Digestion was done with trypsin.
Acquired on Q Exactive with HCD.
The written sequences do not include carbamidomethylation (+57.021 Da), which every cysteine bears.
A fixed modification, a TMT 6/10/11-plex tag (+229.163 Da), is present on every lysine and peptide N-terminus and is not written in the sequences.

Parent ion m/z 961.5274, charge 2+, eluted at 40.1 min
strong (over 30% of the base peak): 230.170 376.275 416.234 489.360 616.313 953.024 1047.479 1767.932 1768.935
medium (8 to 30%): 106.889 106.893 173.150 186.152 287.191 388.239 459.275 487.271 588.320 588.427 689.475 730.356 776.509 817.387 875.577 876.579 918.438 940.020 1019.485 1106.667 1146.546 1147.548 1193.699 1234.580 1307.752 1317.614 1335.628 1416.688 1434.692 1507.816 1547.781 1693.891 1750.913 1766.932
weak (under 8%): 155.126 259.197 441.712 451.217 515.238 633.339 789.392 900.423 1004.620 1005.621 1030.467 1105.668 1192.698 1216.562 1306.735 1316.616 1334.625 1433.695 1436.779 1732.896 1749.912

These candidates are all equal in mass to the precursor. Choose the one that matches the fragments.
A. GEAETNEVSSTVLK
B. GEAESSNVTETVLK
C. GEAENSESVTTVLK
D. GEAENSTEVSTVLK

Selected: D, GEAENSTEVSTVLK.

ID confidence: confident
Peak identities:
230.170	tag ion
259.197	a(1)
287.191	b(1)
376.275	y(1)
388.239	a(2)
416.234	b(2)
459.275	a(3)
487.271	b(3)
489.360	y(2)
588.320	a(4)
588.427	y(3)
616.313	b(4)
689.475	y(4)
730.356	b(5)
776.509	y(5)
789.392	a(6)
817.387	b(6)
875.577	y(6)
876.579	y(6) iso1
900.423	b(7)-H2O
918.438	b(7)
1004.620	y(7)
1019.485	a(8)
1047.479	b(8)
1105.668	y(8)
1146.546	b(9)
1147.548	b(9) iso1
1192.698	y(9)
1216.562	b(10)-NH3
1306.735	y(10)
1316.616	b(11)-H2O
1334.625	b(11)
1433.695	b(12)